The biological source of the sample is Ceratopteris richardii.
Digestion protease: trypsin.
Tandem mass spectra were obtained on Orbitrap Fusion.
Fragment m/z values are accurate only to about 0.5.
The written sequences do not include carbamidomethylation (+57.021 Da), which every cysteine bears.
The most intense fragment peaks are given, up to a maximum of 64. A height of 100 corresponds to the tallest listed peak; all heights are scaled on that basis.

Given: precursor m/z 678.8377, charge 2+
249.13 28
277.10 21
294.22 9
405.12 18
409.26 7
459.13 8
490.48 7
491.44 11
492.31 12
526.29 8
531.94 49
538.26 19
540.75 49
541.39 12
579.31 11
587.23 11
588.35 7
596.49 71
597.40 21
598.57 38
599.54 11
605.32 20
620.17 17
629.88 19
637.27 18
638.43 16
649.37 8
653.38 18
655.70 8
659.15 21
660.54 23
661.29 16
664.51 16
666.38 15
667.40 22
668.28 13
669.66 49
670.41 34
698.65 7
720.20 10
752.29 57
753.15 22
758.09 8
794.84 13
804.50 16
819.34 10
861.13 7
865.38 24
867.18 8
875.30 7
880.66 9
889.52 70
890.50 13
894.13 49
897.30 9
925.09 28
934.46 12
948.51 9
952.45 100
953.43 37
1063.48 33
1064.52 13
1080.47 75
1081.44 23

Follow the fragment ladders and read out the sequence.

Given a precursor m/z of 678.8377 and a charge of 2+, the neutral mass equals 1355.661 Da.

y series, read from the C-terminus, beginning at water plus a proton (19.018):
y2 294.22: +275.20 = a gap consistent with C(+57.02) + D, or F + K/Q, or K/Q + M(+15.99)
y3 409.26: +115.04 = D
y4 538.26: +129.00 = E
y5 637.27: +99.01 = V
y6 752.29: +115.02 = D
y7 865.38: +113.09 = L/I
y8 952.45: +87.07 = S
y9 1080.47: +128.02 = K/Q
From the end of the y ladder to the whole peptide (MH+): 276.20 = a gap consistent with E + F, or E + M(+15.99), or L/I + Y

The b series is read from the N-terminus and starts from a proton (1.007):
b2 277.10: +276.09 = a gap consistent with E + F, or E + M(+15.99), or L/I + Y
b3 405.12: +128.02 = K/Q
b4 492.31: +87.19 = S
b5 605.32: +113.01 = L/I
b6 720.20: +114.88 = D
b7 819.34: +99.14 = V
b8 948.51: +129.17 = E
b9 1063.48: +114.97 = D
Delta mass, final b ion to full peptide (MH+ minus water): 275.18 = a gap consistent with C(+57.02) + D, or F + K/Q, or K/Q + M(+15.99)

Reading, N- to C-terminus: [276.09 Da](K/Q)SLDVED[275.20 Da] (unresolved stretches are given as masses). Read L as L or I.

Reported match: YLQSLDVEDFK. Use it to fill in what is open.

276.09: YL, 276.147 by calculation
275.20: FK, 275.163 by calculation
Its calculated mass is 1355.661 Da, and the precursor gives 1355.661.

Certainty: secure
Peak labels: y(8) 952.45, y(9) 1080.47, y(6) 752.29, precursor-H2O++ 669.66, y(9)++ 540.75, y(8) M+1 953.43, b(9) 1063.48, a(2) 249.13, y(7) 865.38, y(9) M+1 1081.44, y(6) M+1 753.15, b(2) 277.10, b(5) 605.32, y(4) 538.26, b(3) 405.12, y(5) 637.27, b(9) M+1 1064.52, y(8)-H2O 934.46, b(4) 492.31, b(5)-H2O 587.23, b(7) 819.34, b(6) 720.20, y(2) 294.22, b(8) 948.51, y(3) 409.26